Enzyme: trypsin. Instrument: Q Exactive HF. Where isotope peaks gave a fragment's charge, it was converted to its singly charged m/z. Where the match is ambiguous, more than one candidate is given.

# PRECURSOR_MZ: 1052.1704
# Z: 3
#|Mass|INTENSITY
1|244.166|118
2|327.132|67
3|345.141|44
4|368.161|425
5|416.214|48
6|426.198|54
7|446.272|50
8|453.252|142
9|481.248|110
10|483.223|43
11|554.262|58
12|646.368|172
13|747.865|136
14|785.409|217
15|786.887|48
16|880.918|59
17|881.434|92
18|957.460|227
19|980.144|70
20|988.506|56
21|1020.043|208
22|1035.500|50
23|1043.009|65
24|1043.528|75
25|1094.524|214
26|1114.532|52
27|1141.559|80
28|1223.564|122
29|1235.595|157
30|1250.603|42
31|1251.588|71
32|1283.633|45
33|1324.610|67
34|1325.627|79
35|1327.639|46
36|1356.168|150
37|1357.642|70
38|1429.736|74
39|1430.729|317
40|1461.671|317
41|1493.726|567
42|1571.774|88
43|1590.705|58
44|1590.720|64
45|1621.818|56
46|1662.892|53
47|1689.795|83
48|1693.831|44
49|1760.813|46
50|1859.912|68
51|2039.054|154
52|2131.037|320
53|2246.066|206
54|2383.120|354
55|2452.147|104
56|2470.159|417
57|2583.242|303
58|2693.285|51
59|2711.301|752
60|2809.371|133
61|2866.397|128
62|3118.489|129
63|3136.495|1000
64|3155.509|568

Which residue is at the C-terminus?
R (arginine).

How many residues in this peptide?
31 amino acid residues.

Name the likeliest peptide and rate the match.
ESAGVGALSHDGSLIAVEHTEHGDAMHSAIR [0.99]

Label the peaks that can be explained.
446.272 y4; 785.409 y7 +AMH; 957.460 y9 +GD; 1094.524 y10 +H; 1223.564 y11 +E; 1324.610 y12 +T; 1461.671 y13 +H; 1590.705 y14 +E; 1689.795 y15 +V; 1760.813 y16 +A; 880.918 y16 2+; 2131.037 y20; 2246.066 y21 +D; 2383.120 y22 +H; 2470.159 y23 +S; 1235.595 y23 2+; 2583.242 y24 +L; 1327.639 y25 2+ +A; 2711.301 y26 +G; 1356.168 y26 2+; 980.144 y29 3+ +AGV; 345.141 b4; 1693.831 b18; 1114.532 y21-H2O 2+; 2452.147 y23-H2O; 1283.633 y24-NH3 2+; 2693.285 y26-H2O; 327.132 b4-H2O; 426.198 b5-H2O; 483.223 b6-H2O; 554.262 b7-H2O